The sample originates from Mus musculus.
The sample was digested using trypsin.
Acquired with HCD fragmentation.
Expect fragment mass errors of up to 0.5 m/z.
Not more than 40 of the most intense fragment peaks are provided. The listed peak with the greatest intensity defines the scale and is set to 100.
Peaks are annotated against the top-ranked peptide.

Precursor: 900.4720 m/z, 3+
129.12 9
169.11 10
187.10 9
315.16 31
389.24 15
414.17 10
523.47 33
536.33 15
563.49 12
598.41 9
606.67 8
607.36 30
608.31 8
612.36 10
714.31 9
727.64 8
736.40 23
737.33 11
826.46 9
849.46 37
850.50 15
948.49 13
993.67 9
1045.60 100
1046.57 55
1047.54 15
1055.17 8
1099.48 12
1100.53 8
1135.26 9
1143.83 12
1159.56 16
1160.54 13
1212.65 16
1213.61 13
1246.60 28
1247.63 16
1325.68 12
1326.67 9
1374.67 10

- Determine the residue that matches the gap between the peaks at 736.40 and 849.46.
  They sit 113.06 apart, and that matches leucine or isoleucine (L/I) (residue mass 113.08).

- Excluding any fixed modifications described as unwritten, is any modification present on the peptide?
  No.

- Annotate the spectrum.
  1045.60 is y10 | 1046.57 is y10 isotope | 849.46 is y8 | 523.47 is y10²⁺ | 315.16 is b3 | 607.36 is y6 | 1246.60 is y12 | 736.40 is y7 | 1212.65 is b11 | 1247.63 is y12 isotope | 1159.56 is y11 | 536.33 is y5 | 389.24 is y4 | 850.50 is y8 isotope | 948.49 is y9 | 1160.54 is y11 isotope | 1213.61 is b11 isotope | 1099.48 is b10 | 1143.83 is y21²⁺ | 1325.68 is b12 | 737.33 is y7 isotope | 414.17 is b4 | 1374.67 is y13 | 169.11 is b2-H2O | 129.12 is y1-H2O | 993.67 is y18²⁺ | 1326.67 is b12 isotope | 714.31 is b7 | 187.10 is b2 | 727.64 is b13²⁺ | 608.31 is y6 isotope | 1100.53 is b10 isotope

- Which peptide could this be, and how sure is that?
  GEQVNSVKEQLLQSNPVLEAFGNAK (confidence 99%)

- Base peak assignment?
  The ion y10 gives the peak at m/z 1045.60; it corresponds to the last 10 residues (PVLEAFGNAK), charge 1+.

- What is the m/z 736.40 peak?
  That's y7 at m/z 736.40, in other words the last 7 residues (EAFGNAK), charge 1+.